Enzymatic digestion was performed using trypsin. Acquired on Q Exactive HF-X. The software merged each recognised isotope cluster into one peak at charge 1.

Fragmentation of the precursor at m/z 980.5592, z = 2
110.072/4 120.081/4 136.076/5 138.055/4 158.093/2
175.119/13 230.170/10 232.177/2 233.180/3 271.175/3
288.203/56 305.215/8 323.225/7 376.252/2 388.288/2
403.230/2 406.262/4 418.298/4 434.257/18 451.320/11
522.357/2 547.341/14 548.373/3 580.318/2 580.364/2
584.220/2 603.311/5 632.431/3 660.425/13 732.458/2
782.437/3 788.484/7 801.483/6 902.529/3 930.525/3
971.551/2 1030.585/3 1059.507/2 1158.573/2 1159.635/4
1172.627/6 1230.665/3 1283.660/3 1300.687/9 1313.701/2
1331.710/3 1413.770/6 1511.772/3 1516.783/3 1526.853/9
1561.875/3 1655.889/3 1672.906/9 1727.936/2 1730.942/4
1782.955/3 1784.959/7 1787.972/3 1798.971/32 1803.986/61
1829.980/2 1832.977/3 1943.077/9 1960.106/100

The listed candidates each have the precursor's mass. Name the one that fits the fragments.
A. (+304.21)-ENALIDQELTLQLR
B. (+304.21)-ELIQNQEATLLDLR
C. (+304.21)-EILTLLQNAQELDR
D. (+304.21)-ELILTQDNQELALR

Final answer: B, (+304.21)-ELIQNQEATLLDLR. Matched b and y ions: 5 for A, 19 for B, 8 for C and 9 for D.

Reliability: confident
Marked peaks: y1 175.119; y2 288.203; y3 403.230; y7 801.483; y8 930.525; y10 1172.627; y11 1300.687; y12 1413.770; y13 1526.853; b1 434.257; b2 547.341; b3 660.425; b4 788.484; b5 902.529; b6 1030.585; b7 1159.635; b8 1230.665; b9 1331.710; b12 1672.906; y1-NH3 158.093; y2-NH3 271.175; y11-NH3 1283.660; b9-H2O 1313.701; b12-NH3 1655.889; a1 406.262; a3 632.431; precursor-H2O 2+ 971.551; precursor 1960.106; cleaved tag 305.215